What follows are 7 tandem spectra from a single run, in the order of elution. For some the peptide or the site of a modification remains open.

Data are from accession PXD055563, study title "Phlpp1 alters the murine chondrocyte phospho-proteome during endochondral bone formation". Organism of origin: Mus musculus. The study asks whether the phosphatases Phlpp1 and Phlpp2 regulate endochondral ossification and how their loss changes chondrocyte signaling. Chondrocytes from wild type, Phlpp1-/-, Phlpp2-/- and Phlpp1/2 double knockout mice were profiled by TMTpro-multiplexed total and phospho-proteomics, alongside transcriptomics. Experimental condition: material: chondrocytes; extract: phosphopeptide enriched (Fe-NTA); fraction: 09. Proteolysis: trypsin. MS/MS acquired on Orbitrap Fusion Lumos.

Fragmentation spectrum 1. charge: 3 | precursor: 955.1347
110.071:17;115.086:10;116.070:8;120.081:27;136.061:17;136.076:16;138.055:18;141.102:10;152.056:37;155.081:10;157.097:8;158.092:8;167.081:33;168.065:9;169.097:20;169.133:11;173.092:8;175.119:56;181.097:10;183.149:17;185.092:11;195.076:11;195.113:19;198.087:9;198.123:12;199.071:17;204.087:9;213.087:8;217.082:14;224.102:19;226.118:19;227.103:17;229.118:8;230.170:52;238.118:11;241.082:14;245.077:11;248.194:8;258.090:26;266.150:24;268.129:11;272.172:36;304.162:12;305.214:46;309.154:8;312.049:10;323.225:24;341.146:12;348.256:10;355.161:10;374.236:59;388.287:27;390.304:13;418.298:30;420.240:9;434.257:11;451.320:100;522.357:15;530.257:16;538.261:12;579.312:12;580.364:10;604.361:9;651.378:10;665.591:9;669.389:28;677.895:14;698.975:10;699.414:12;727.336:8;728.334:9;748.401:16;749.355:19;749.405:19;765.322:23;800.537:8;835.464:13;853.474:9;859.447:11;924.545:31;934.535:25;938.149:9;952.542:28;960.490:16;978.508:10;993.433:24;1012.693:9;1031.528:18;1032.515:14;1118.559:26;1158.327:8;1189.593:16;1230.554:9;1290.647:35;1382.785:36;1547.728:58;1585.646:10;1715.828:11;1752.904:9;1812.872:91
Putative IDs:
- [TMTpro]-S[Phospho]PPTPSVPPAPC[Carbamidomethyl]TASATC[Carbamidomethyl]SLLNPR isolated at M+1 | good
Formula: C113[13C]7H198N31[15N]2O41PS2
Theoretical neutral mass: 2861.3778 Da
Protein match: Polynucleotide 5'-hydroxyl-kinase NOL9 (Nol9, Q3TZX8)
Protein's organism: Mus musculus
Measured neutral mass: 2862.382 Da (M+1 peak)
Assignments:
| m/z | ion |
|---|---|
| 175.12 | y1 |
| 272.17 | y2 |
| 699.41 | y6 |
| 859.45 | y7 |
| 960.49 | y8 |
| 1031.53 | y9 |
| 1118.56 | y10 |
| 1189.59 | y11 |
| 1290.65 | y12 |
| 1547.73 | y14 |
| 1715.83 | y16 |
| 1812.87 | y17 |
| 158.09 | y1-NH3 |
| 669.39 | b4-H3PO4 |
| 749.36 | b4-H2O |
| 853.47 | b6-H3PO4 |
| 952.54 | b7-H3PO4 |
| 1032.52 | b7-H2O |
| 266.15 | int. PPA |
| 579.31 | int. PPTPSV |
| 305.21 | tag ion |

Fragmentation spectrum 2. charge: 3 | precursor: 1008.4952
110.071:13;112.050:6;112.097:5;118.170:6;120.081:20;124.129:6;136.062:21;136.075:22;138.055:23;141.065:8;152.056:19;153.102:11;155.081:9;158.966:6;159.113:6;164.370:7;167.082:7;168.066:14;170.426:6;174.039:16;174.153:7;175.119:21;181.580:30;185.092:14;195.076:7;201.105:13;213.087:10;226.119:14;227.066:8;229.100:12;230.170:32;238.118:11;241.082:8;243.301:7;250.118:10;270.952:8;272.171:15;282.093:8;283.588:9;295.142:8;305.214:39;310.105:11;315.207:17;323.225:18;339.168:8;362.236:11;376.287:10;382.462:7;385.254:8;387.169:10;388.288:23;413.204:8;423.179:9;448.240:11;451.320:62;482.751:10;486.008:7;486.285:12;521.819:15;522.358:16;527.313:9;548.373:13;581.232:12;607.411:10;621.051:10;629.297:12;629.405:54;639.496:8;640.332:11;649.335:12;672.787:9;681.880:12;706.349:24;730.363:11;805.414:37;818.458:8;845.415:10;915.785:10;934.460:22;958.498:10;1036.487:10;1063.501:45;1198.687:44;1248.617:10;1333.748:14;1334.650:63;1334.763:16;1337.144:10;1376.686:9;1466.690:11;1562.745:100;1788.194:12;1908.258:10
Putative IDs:
- [TMTpro]-RVS[Phospho]PASSVQYPMSALEEVQTQSSR isolated at M+2 | firm
Formula: C118[13C]7H207N34[15N]2O46PS
Theoretical neutral mass: 3020.4599 Da
Protein match: Protein TASOR 2 (Tasor2, Q5DTT3)
Protein's organism: Mus musculus
Measured neutral mass: 3022.464 Da (M+2 peak)
Assignments:
| m/z | ion |
|---|---|
| 175.12 | y1 |
| 706.35 | y6 |
| 805.41 | y7 |
| 934.46 | y8 |
| 1063.50 | y9 |
| 1334.65 | y12 |
| 1562.75 | y14 |
| 448.24 | b5^2 |
| 730.36 | b10^2 |
| 1337.14 | b21^2 |
| 629.41 | b3-H3PO4 |
| 315.21 | b3-H3PO4^2 |
| 482.75 | b6-H2O^2 |
| 486.29 | b7-H3PO4^2 |
| 1198.69 | b9-H3PO4 |
| 387.17 | int. PMSA |
| 629.30 | int. PMSALE |
| 136.08 | imm(Y) |
| 305.21 | tag ion |

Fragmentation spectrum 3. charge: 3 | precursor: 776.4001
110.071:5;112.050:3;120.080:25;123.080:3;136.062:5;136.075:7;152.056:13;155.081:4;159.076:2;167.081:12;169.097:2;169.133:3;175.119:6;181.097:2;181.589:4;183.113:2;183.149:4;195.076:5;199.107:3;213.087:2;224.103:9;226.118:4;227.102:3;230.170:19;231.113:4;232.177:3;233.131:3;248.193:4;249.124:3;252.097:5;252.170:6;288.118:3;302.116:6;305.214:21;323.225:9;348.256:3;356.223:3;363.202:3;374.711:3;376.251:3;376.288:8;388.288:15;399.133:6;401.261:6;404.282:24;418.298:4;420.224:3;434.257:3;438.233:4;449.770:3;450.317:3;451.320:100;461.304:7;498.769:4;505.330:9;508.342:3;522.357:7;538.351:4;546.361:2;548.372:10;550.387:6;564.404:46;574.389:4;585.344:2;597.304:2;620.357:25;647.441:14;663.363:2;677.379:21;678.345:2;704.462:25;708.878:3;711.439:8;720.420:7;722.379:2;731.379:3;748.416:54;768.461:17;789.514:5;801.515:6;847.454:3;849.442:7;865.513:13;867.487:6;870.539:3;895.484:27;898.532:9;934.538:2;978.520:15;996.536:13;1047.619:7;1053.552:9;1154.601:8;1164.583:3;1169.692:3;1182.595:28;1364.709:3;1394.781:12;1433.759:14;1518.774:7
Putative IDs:
- [TMTpro]-VTN[Deamidated]GAFT[Phospho]GEISPGM[Oxidation]IK[TMTpro] | tentative
Measured neutral mass: 2326.178 Da
Assignments:
| m/z | ion |
|---|---|
| 451.32 | y1 |
| 564.40 | y2 |
| 711.44 | y3 |
| 356.22 | y3^2 |
| 768.46 | y4 |
| 865.51 | y5 |
| 404.28 | b1 |
| 505.33 | b2 |
| 620.36 | b3 |
| 677.38 | b4 |
| 748.42 | b5 |
| 895.48 | b6 |
| 647.44 | y3-CH4SO |
| 704.46 | y4-CH4SO |
| 801.52 | y5-CH4SO |
| 934.54 | y6-H2O |
| 1047.62 | y7-H2O |
| 978.52 | b7-H3PO4 |
| 1164.58 | b9-H3PO4 |
| 1364.71 | b11-H3PO4 |
| 1518.77 | b13-H3PO4 |
| 376.29 | a1 |
| 720.42 | a5 |
| 867.49 | a6 |
| 155.08 | int. PG |
| 302.12 | int. PGM[Oxidation] |
| 120.08 | imm(F) |
| 305.21 | tag ion |

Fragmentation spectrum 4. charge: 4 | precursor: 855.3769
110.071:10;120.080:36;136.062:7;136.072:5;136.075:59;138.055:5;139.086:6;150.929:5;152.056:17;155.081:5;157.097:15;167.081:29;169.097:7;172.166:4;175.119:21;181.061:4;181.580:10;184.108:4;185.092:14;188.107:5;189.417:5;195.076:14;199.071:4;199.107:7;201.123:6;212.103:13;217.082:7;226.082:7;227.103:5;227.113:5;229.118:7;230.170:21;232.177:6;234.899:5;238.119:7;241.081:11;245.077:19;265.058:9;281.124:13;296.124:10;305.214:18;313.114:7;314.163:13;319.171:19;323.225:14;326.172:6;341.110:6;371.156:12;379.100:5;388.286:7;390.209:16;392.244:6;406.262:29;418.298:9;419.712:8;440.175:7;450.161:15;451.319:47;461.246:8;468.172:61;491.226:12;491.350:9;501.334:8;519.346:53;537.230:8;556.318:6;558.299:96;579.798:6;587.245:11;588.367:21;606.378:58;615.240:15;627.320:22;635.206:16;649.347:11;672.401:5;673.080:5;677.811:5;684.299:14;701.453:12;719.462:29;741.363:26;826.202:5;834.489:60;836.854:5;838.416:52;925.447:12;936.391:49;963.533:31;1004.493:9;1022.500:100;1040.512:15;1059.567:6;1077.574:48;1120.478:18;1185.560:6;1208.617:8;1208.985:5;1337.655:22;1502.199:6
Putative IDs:
- [TMTpro]-TISIDENMEPS[Phospho]P[Oxidation]TGDFYPSPNS[Phospho]PAAGSR isolated at M+1 | tentative
- [TMTpro]-TISIDENMEP[Oxidation]S[Phospho]PTGDFYPSPNS[Phospho]PAAGSR isolated at M+1 | tentative
These differ only in where the modification sits.
Measured neutral mass: 3417.478 Da (M+1 peak)
Assignments for the first candidate:
| m/z | ion |
|---|---|
| 175.12 | y1 |
| 319.17 | y3 |
| 390.21 | y4 |
| 461.25 | y5 |
| 558.30 | y6 |
| 936.39 | y9 |
| 1120.48 | y11 |
| 406.26 | b1 |
| 519.35 | b2 |
| 606.38 | b3 |
| 719.46 | b4 |
| 834.49 | b5 |
| 963.53 | b6 |
| 1077.57 | b7 |
| 1208.62 | b8 |
| 1337.66 | b9 |
| 627.32 | y7-H3PO4 |
| 314.16 | y7-H3PO4^2 |
| 741.36 | y8-H3PO4 |
| 838.42 | y9-H3PO4 |
| 419.71 | y9-H3PO4^2 |
| 925.45 | y10-H3PO4 |
| 1022.50 | y11-H3PO4 |
| 1185.56 | y12-H3PO4 |
| 501.33 | b2-H2O |
| 588.37 | b3-H2O |
| 701.45 | b4-H2O |
| 1059.57 | b7-H2O |
| 491.35 | a2 |
| 157.10 | int. PS-CO |
| 167.08 | int. PS-H2O |
| 169.10 | int. PA |
| 184.11 | int. PN-CO |
| 185.09 | int. PS |
| 199.11 | int. EP-CO |
| 201.12 | int. IS |
| 212.10 | int. PN |
| 217.08 | int. DE-CO |
| 227.10 | int. EP |
| 229.12 | int. ID |
| 245.08 | int. DE |
| 265.06 | int. PS[Phospho] |
| 379.10 | int. PNS[Phospho] |
| 120.08 | imm(F) |
| 136.08 | imm(Y) |
| 305.21 | tag ion |

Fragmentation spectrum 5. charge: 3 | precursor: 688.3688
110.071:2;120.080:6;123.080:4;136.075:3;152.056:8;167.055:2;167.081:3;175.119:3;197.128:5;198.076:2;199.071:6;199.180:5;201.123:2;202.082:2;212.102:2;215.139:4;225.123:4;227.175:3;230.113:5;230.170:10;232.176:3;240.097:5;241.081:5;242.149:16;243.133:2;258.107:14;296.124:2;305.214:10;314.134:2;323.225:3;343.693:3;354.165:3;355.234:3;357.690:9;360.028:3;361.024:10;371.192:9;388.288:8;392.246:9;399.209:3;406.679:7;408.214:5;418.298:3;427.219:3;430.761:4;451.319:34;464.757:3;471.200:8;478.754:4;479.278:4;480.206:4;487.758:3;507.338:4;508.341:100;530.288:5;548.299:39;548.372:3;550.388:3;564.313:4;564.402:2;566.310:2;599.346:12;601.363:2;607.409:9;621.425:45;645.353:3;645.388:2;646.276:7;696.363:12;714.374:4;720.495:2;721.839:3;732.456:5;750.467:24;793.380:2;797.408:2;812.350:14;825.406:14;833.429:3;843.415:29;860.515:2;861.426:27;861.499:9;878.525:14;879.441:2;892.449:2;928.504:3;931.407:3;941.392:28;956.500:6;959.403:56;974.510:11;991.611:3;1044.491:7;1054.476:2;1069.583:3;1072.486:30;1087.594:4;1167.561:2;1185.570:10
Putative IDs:
- [TMTpro]-SSS[Phospho]PSEILQELGK[TMTpro] | firm
Formula: C74[13C]14H150N17[15N]4O32P
Theoretical neutral mass: 2062.0844 Da
Precursor mass error: +0.1 ppm
Protein match: Glutaminase kidney isoform, mitochondrial (Gls, D3Z7P3)
Protein's organism: Mus musculus
Measured neutral mass: 2062.085 Da
Assignments:
| m/z | ion |
|---|---|
| 451.32 | y1 |
| 508.34 | y2 |
| 621.43 | y3 |
| 750.47 | y4 |
| 878.53 | y5 |
| 991.61 | y6 |
| 392.25 | b1 |
| 479.28 | b2 |
| 646.28 | b3 |
| 959.40 | b6 |
| 1072.49 | b7 |
| 1185.57 | b8 |
| 732.46 | y4-H2O |
| 860.52 | y5-H2O |
| 861.50 | y5-NH3 |
| 430.76 | y5-H2O^2 |
| 548.30 | b3-H3PO4 |
| 645.35 | b4-H3PO4 |
| 812.35 | b5-H2O |
| 861.43 | b6-H3PO4 |
| 941.39 | b6-H2O |
| 974.51 | b7-H3PO4 |
| 1054.48 | b7-H2O |
| 1087.59 | b8-H3PO4 |
| 1167.56 | b8-H2O |
| 931.41 | a6 |
| 1044.49 | a7 |
| 199.18 | int. IL-CO |
| 215.14 | int. EI-CO |
| 225.12 | int. EI-H2O |
| 227.18 | int. IL |
| 230.11 | int. QE-CO |
| 240.10 | int. QE-H2O |
| 242.15 | int. LQ |
| 243.13 | int. EI |
| 258.11 | int. QE |
| 296.12 | int. PSE-H2O |
| 314.13 | int. PSE |
| 355.23 | int. ILQ |
| 371.19 | int. LQE |
| 427.22 | int. PSEI |
| 305.21 | tag ion |

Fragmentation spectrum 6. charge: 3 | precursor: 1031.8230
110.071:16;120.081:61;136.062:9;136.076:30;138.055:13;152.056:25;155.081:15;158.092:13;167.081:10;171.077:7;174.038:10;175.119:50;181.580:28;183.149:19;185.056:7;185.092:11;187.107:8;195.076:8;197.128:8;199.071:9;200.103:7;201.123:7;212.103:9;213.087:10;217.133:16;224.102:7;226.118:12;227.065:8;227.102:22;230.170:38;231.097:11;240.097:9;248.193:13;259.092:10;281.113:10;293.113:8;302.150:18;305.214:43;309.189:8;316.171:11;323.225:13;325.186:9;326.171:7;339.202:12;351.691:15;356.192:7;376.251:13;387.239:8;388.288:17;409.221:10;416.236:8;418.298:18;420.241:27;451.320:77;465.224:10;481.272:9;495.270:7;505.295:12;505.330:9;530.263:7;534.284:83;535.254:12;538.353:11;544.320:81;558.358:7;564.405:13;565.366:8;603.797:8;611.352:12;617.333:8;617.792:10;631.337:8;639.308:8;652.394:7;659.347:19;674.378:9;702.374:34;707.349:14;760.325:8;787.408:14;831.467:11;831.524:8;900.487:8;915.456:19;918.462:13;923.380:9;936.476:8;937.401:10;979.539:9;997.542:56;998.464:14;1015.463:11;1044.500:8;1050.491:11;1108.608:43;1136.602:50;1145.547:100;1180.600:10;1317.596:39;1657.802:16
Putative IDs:
- [TMTpro]-S[Phospho]RSVDSAFPFGLQGN[Deamidated]TEYLTEFSR | good
Formula: C128[13C]7H203N32[15N]2O47P
Theoretical neutral mass: 3092.4453 Da
Precursor mass error: +0.6 ppm
Protein match: Cingulin-like protein 1 (Cgnl1, Q6AW69)
Protein's organism: Mus musculus
Measured neutral mass: 3092.447 Da
Assignments:
| m/z | ion |
|---|---|
| 175.12 | y1 |
| 409.22 | y3 |
| 639.31 | y5 |
| 915.46 | y7 |
| 1044.50 | y8 |
| 1145.55 | y9 |
| 1317.60 | y11 |
| 465.22 | b5^2 |
| 617.79 | b8^2 |
| 158.09 | y1-NH3 |
| 309.19 | b3-H3PO4^2 |
| 831.47 | b5-H3PO4 |
| 416.24 | b5-H3PO4^2 |
| 998.46 | b6-H2O |
| 495.27 | b7-H3PO4^2 |
| 535.25 | b7-H2O^2 |
| 1136.60 | b8-H3PO4 |
| 617.33 | b9-H3PO4^2 |
| 302.15 | int. PFG |
| 356.19 | int. GLQG |
| 120.08 | imm(F) |
| 136.08 | imm(Y) |
| 305.21 | tag ion |

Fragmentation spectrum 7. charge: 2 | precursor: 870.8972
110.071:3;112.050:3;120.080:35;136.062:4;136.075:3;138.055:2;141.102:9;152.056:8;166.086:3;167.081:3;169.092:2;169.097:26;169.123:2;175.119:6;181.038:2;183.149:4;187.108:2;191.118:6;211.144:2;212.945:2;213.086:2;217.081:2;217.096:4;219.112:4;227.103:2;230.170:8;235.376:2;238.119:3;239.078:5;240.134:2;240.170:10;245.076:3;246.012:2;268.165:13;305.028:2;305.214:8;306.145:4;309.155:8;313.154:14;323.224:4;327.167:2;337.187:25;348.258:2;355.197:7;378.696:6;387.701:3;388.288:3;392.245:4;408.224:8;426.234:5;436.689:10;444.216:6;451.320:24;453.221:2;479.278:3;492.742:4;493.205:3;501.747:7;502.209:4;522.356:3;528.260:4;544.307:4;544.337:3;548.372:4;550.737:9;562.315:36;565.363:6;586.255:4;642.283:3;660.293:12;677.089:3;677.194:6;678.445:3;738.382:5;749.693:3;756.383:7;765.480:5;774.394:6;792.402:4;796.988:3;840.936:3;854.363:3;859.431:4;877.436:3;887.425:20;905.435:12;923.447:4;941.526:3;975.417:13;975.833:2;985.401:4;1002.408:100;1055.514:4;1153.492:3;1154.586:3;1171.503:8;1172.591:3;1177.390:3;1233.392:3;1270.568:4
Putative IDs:
- [TMTpro]-SST[Phospho]PDMPAVSAFF | good
Formula: C69[13C]7H115N14[15N]2O26PS
Theoretical neutral mass: 1739.7802 Da
Precursor mass error: -0.2 ppm
Protein match: HMG box transcription factor BBX (Bbx, Q8VBW5)
Protein's organism: Mus musculus
Measured neutral mass: 1739.780 Da
Assignments:
| m/z | ion |
|---|---|
| 166.09 | y1 |
| 313.15 | y2 |
| 738.38 | y7 |
| 392.25 | b1 |
| 479.28 | b2 |
| 660.29 | b3 |
| 1171.50 | b8 |
| 1270.57 | b9 |
| 562.32 | b3-H3PO4 |
| 642.28 | b3-H2O |
| 774.39 | b5-H3PO4 |
| 854.36 | b5-H2O |
| 905.44 | b6-H3PO4 |
| 985.40 | b6-H2O |
| 1153.49 | b8-H2O |
| 1172.59 | b9-H3PO4 |
| 268.17 | int. PAV |
| 306.15 | int. SAF |
| 355.20 | int. PAVS |
| 426.23 | int. PAVSA |
| 120.08 | imm(F) |
| 305.21 | tag ion |